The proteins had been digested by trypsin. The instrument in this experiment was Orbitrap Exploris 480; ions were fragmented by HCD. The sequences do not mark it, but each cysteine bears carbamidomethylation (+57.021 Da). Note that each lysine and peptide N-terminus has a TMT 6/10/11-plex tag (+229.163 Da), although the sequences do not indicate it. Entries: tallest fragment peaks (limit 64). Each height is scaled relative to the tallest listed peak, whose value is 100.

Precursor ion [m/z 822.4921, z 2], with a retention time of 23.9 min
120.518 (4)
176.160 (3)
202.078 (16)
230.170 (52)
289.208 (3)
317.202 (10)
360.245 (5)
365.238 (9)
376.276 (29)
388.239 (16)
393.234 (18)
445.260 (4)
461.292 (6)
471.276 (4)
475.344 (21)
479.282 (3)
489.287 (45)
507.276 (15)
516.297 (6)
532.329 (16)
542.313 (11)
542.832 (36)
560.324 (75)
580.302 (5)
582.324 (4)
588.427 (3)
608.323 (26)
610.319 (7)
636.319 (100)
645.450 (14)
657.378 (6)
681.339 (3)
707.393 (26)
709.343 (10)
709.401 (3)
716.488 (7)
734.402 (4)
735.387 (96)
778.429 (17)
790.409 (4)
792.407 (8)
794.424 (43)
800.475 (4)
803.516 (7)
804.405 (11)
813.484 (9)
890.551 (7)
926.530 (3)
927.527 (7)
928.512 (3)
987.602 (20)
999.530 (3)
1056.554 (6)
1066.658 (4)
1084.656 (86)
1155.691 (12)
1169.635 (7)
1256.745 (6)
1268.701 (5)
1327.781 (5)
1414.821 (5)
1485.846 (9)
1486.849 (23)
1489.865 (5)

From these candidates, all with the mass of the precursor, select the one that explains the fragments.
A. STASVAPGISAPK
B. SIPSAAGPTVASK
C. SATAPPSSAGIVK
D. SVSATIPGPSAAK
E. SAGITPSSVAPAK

Answer C: SATAPPSSAGIVK.

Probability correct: 0.99
Annotation: whole tag 230.170; a1 289.208; b1 317.202; a2 360.245; y1 376.276; b2 388.239; a3 461.292; b3-H2O 471.276; y2 475.344; b3 489.287; a4 532.329; b4-H2O 542.313; y9++ 542.832; b4 560.324; y3 588.427; y4 645.450; b5 657.378; y5 716.488; y6 803.516; precursor-H2O++ 813.484; y7 890.551; y8 987.602; b9 999.530; b10 1056.554; y9 1084.656; y10 1155.691; b11 1169.635; y11 1256.745; b12 1268.701; y12 1327.781